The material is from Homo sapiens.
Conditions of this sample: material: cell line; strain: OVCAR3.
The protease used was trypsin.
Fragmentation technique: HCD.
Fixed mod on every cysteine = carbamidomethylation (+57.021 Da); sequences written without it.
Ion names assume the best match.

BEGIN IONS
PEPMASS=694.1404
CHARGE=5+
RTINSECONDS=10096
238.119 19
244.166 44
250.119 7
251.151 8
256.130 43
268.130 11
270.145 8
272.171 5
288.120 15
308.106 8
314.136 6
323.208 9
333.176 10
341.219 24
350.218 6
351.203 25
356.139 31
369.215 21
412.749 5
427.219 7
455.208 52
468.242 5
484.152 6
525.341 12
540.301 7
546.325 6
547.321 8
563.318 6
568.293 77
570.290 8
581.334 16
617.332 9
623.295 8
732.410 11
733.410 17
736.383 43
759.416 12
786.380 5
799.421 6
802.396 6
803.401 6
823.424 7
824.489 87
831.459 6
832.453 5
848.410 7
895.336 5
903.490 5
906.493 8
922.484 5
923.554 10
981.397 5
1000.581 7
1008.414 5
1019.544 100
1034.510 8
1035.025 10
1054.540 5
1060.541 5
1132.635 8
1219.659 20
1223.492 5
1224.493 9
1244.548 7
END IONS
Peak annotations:
238.119 internal APS-H2O
244.166 y2
256.130 internal APS
270.145 internal TPA
333.176 b6^2
350.218 internal IHV
356.139 b3
412.749 y8^2
455.208 b4
525.341 y5
540.301 a5
568.293 b5
581.334 internal PTTPAL
736.383 b7
824.489 y8
923.554 y9
1034.510 y19^2
Proposed sequence: SHMVIPAPSTAFCPEQGHCADIHVPTTPALPK
Match confidence: 90%
PTMs: only the fixed ones
Monoisotopic mass: 3465.6632 Da
Error: +0.7 ppm
Intensity explained: 49%
Backbone bonds with an ion: 10 of 31
Taxon: Homo sapiens
Precursor neutral mass: 3465.666 Da
Order not shown by the fragments: S1-M3, P8-C13, P14-H23, P25-T27, P28-L30, P31-K32